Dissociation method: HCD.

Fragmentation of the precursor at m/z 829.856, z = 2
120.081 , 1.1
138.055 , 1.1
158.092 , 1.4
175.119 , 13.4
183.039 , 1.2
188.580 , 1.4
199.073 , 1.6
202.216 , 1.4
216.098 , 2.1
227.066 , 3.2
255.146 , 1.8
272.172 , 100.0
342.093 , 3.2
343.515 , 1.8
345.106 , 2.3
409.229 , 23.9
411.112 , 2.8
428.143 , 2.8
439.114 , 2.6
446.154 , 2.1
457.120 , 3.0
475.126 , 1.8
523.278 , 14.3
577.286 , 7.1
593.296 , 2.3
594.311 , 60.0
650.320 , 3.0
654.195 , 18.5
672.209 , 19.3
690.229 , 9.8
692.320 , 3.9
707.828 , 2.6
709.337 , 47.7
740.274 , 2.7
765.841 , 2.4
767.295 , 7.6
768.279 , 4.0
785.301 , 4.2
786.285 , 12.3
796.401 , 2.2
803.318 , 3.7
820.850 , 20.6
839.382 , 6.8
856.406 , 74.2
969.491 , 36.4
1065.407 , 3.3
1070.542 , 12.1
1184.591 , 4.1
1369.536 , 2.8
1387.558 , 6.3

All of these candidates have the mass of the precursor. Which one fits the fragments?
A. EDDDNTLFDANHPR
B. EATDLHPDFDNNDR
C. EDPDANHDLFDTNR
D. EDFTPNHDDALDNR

The answer is A.

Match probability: 99%
Annotated peaks:
272.172 → y2
856.406 → y7
594.311 → y5
709.337 → y6
969.491 → y8
409.229 → y3
820.850 → p-H2O++
672.209 → b6-H2O
523.278 → y4
175.119 → y1
786.285 → b7-NH3
1070.542 → y9
690.229 → b6
577.286 → y5-NH3
839.382 → y7-NH3
1387.558 → b12
785.301 → b7-H2O
1184.591 → y10
692.320 → y6-NH3
803.318 → b7
1065.407 → b9
227.066 → b2-H2O
342.093 → b3-H2O
457.120 → b4-H2O
650.320 → y11++
1369.536 → b12-H2O
707.828 → y12++
345.106 → DDN internal
216.098 → NT internal
446.154 → DDNT internal
255.146 → y2-NH3
475.126 → b4
158.092 → y1-NH3
120.081 → imm. F